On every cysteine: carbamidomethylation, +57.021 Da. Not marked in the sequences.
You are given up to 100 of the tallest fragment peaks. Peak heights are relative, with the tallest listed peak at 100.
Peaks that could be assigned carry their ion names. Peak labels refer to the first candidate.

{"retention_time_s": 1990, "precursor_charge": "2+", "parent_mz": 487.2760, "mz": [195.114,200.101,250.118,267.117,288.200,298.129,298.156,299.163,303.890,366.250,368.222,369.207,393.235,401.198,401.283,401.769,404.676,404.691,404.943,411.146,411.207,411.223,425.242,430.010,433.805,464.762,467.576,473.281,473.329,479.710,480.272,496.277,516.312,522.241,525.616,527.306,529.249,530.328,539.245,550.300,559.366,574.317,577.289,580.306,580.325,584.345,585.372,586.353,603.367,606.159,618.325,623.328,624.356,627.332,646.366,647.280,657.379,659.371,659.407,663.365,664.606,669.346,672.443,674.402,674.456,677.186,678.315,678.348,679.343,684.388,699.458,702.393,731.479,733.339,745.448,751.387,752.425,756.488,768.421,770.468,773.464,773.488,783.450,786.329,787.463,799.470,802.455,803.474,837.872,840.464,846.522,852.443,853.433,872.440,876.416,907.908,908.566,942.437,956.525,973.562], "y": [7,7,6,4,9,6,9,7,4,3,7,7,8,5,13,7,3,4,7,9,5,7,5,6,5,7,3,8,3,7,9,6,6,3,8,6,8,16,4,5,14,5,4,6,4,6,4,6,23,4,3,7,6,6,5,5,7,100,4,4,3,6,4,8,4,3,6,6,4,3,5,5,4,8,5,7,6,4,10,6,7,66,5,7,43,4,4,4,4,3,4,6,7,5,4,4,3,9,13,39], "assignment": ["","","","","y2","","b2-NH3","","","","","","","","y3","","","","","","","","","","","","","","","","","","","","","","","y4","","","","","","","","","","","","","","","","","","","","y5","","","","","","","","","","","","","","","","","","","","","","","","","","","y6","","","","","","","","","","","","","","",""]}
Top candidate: WKEEILR
Probability: 0.98
Modified residues: none
Theoretical neutral mass: 972.5393 Da
Precursor error: -1.9 ppm
Explained intensity: 23%
Backbone bonds with an ion: 5 of 6
From protein: RNA polymerase-binding transcription factor DksA (dksA, B8H0C0)
Location: 37-43
Species: Caulobacter vibrioides
Peptide ends: one end was not made by the enzyme
Residues whose order the peaks leave open: L6-R7

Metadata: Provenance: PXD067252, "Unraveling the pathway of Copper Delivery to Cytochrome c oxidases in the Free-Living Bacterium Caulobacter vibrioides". Material from Caulobacter vibrioides NA1000 was analysed. Peptides were produced with trypsin as the protease. Analysis was carried out on timsTOF Pro.